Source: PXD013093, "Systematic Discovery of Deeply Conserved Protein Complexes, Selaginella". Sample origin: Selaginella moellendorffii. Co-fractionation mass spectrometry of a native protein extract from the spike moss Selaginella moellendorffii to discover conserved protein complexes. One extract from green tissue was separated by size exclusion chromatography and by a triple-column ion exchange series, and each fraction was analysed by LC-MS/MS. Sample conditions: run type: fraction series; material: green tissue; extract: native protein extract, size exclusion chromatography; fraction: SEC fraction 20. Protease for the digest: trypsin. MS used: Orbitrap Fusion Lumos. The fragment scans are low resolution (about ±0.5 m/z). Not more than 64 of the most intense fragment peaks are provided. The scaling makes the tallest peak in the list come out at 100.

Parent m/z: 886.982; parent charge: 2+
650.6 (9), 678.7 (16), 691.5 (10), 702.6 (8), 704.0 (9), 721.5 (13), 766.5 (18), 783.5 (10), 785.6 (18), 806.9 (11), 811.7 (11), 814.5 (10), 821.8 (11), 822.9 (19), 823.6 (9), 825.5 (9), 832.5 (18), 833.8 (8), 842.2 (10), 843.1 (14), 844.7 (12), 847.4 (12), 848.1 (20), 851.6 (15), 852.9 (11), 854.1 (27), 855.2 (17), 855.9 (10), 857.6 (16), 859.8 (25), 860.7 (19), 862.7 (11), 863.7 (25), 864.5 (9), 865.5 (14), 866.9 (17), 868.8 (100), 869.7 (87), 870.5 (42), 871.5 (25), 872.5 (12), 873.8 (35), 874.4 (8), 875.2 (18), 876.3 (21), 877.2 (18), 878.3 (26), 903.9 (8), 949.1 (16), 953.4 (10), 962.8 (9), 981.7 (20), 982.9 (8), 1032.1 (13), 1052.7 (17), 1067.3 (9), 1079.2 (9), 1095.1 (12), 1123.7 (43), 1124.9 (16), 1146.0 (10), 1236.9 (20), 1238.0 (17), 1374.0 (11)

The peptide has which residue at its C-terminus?
K = lysine.

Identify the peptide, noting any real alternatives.
KISAHIAAAVAETAYEK
Certainty: very high, 99%

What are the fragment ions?
b6 = 650.6, b7 = 721.5, b9 = 863.7, b9 M+1 = 864.5, prec-H2O²⁺ = 878.3, b10 = 962.8, y9 = 981.7, y9 M+1 = 982.9, y10 = 1052.7, y11 = 1123.7, y11 M+1 = 1124.9, y12 = 1236.9, y12 M+1 = 1238.0

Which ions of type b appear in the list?
b6, b7, b9 and b10.

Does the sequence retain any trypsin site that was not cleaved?
n = 1; after K1.